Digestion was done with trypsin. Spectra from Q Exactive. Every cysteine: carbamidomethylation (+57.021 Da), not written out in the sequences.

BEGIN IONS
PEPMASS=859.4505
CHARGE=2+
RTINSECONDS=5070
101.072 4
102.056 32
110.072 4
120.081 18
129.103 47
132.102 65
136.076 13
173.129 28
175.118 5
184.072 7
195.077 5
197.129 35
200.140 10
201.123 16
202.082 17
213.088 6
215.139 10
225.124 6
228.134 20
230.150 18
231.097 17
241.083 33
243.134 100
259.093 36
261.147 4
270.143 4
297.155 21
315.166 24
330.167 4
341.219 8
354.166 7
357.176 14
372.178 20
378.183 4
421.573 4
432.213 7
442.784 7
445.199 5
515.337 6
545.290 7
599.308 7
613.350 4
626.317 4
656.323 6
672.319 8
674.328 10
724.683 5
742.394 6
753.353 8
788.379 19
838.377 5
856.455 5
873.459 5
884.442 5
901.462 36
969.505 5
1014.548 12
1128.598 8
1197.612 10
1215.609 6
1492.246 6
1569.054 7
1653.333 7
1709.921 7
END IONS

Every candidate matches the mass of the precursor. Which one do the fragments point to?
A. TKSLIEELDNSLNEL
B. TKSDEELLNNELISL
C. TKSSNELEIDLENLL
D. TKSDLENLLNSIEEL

Choose D, TKSDLENLLNSIEEL. Count the b and y ions that match: 3 for A, 3 for B, 2 for C and 11 for D.

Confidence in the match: 0.99
Matched peaks: immonium E at 102.056 | y1 at 132.102 | b2 at 230.150 | y2-H2O at 243.134 | y2 at 261.147 | LNS-H2O internal at 297.155 | LNS internal at 315.166 | SIE internal at 330.167 | NLL internal at 341.219 | LEN internal at 357.176 | y3-H2O at 372.178 | b4 at 432.213 | b5 at 545.290 | b11-H2O++ at 599.308 | b6-H2O at 656.323 | b6 at 674.328 | b7 at 788.379 | b8-NH3 at 884.442 | b8 at 901.462 | b9 at 1014.548 | b10 at 1128.598 | b11-H2O at 1197.612 | b11 at 1215.609